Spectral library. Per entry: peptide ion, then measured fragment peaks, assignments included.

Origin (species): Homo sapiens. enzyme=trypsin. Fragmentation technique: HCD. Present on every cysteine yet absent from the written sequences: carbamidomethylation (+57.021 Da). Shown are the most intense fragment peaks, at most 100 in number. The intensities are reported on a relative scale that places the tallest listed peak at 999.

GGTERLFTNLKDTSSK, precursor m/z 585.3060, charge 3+
102.06/44 <imm. E>
110.07/114
120.08/302 <imm. F>
129.07/45
129.09/48
129.10/999 <y1-18>
130.09/333 <y1-17>
136.08/61
147.11/458 <y1>
173.13/56
175.12/215
187.14/54
199.18/62
201.12/49
209.85/59
209.88/138
215.14/55
216.10/98 <b3>
216.13/59 <y2-18>
234.14/160 <y2>
245.17/115
273.16/118
274.12/132
296.11/209
302.38/45
321.18/58 <y3>
333.18/153 <y6(2+)>
358.20/49
367.20/254
389.72/141 <y7(2+)>
422.22/346 <y4>
431.73/47 <b8(2+)>
439.13/97
446.74/48 <y8(2+)>
452.73/325
472.22/124
472.72/46
473.22/55
480.24/56
497.27/55 <y9(2+)>
501.25/129 <b5>
519.28/186
523.28/48
536.28/42 <b10-18(2+)>
537.25/580 <y5>
545.79/42
547.29/50
547.62/108
553.31/109
564.63/53
566.30/104 <y15(3+)>
566.63/136
570.63/119
570.97/162
573.30/92
573.63/199
575.80/111
576.29/295
577.31/44
579.30/733 <prec-18(3+)>
579.64/909 <prec-18(3+) iso1>
600.31/42
614.32/148 <b6>
618.35/89
647.35/51
654.36/230
657.85/101 <b12-18(2+)>
658.35/107 <b12-18(2+) iso1>
665.35/521 <y6>
666.85/257 <b12(2+)>
667.35/332 <b12(2+) iso1>
697.37/51
717.87/43
738.88/42
743.39/43 <b7-18>
751.88/100 <b14-18(2+)>
754.39/102
760.89/134 <b14(2+)>
761.39/447 <b7>
769.89/147
778.43/168 <y7>
795.39/97
802.40/122
804.40/51 <b15(2+)>
811.41/45
812.41/108
813.41/129
820.43/115
825.45/102
844.43/52 <b8-18>
846.46/193
853.44/137
862.44/157 <b8>
868.31/155
892.47/162 <y8>
904.44/116
976.49/438 <b9>
993.52/111 <y9>
1061.57/155 <a10>
1089.57/316 <b10>
Conf.: very strong, 99%

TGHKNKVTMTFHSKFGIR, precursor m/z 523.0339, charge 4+
110.07/81 <imm. H>
129.10/60
136.08/70
167.62/34
174.06/47
175.12/55 <y1>
185.16/35
187.11/42
244.17/95
256.17/43
272.97/91
284.01/43
295.18/64
295.69/52
296.13/64 <b3>
299.06/90
300.06/190
301.06/409
303.06/96
304.19/83
306.99/62
312.18/44
315.70/43
332.70/47
333.69/242 <b6(2+)>
334.70/48
349.07/45
354.71/115
369.22/64
374.22/191 <b7-18(2+)>
374.72/198
383.22/811 <b7(2+)>
403.81/94
403.86/44
409.22/58
418.03/60
419.03/100
433.75/80 <b8(2+)>
435.22/68
435.72/78
446.93/181
449.23/88
457.00/50
464.94/212
465.50/55
482.28/219
483.52/209 <y16(4+)>
483.77/419 <y16(4+) iso1>
492.29/300 <y4>
498.27/48
500.74/51
505.25/198
505.77/63
506.27/110
507.11/73
512.02/92
514.27/75
518.53/309 <prec-18(4+)>
518.78/999 <prec-17(4+)>
519.03/838 <prec-17(4+) iso1>
519.28/360 <prec-17(4+) iso2>
533.61/63
546.80/114 <y9(2+)>
582.34/55
598.66/102 <y15(3+)>
599.81/201
612.32/314 <y10(2+)>
623.33/224 <b11(2+)>
632.00/83
632.34/107
644.35/62 <y16(3+)>
654.34/65 <y11-17(2+)>
662.85/894 <y11(2+)>
674.32/68
707.42/180 <y6>
712.39/177 <y12(2+)>
712.88/189
756.40/107
853.42/81
1382.14/65
1522.47/68
1838.60/69
Conf.: very strong, 99%